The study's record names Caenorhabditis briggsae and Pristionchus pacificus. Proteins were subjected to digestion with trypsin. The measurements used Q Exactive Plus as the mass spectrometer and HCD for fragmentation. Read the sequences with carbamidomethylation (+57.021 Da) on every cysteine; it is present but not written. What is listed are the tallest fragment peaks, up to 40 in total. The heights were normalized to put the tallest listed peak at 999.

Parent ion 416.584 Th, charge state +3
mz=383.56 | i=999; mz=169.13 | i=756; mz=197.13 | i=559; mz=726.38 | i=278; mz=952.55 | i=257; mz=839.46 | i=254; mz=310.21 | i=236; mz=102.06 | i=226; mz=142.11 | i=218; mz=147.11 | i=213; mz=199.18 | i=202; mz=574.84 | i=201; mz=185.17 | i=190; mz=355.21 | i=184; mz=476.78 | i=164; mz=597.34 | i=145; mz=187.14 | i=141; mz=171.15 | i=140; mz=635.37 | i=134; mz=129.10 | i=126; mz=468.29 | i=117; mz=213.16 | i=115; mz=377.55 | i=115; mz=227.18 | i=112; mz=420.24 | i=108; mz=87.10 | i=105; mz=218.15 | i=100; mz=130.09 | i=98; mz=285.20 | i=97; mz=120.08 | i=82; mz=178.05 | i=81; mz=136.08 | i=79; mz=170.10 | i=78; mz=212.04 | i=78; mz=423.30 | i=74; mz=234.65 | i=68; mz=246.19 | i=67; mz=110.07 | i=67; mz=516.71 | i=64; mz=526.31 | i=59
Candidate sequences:
* VPVLLEEIHAK (99%)
Monoisotopic mass: 1246.7285 Da | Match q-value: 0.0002 | From protein: Glutamyl-tRNA synthetase (WBGene00281812, A0A2A6BUB6) | Observed mass: 1246.730 Da
What each peak is:
mz=383.56 | i=999 | label=y10^3; mz=169.13 | i=756 | label=a2; mz=197.13 | i=559 | label=b2; mz=726.38 | i=278 | label=y6; mz=952.55 | i=257 | label=y8; mz=839.46 | i=254 | label=y7; mz=310.21 | i=236 | label=int. PVL; mz=102.06 | i=226 | label=E immonium; mz=142.11 | i=218 | label=unknown; mz=147.11 | i=213 | label=y1; mz=199.18 | i=202 | label=int. LL-28; mz=574.84 | i=201 | label=y10^2; mz=185.17 | i=190 | label=int. VL-28; mz=355.21 | i=184 | label=y3; mz=476.78 | i=164 | label=y8^2; mz=597.34 | i=145 | label=y5; mz=187.14 | i=141 | label=unknown; mz=171.15 | i=140 | label=unknown; mz=635.37 | i=134 | label=unknown; mz=129.10 | i=126 | label=y1-18; mz=468.29 | i=117 | label=y4; mz=213.16 | i=115 | label=int. VL; mz=377.55 | i=115 | label=unknown; mz=227.18 | i=112 | label=int. LL; mz=420.24 | i=108 | label=y7^2; mz=87.10 | i=105 | label=unknown; mz=218.15 | i=100 | label=y2; mz=130.09 | i=98 | label=y1-17; mz=285.20 | i=97 | label=unknown; mz=120.08 | i=82 | label=unknown; mz=178.05 | i=81 | label=unknown; mz=136.08 | i=79 | label=unknown; mz=170.10 | i=78 | label=unknown; mz=212.04 | i=78 | label=unknown; mz=423.30 | i=74 | label=int. PVLL; mz=234.65 | i=68 | label=y4^2; mz=246.19 | i=67 | label=unknown; mz=110.07 | i=67 | label=H immonium; mz=516.71 | i=64 | label=unknown; mz=526.31 | i=59 | label=y9^2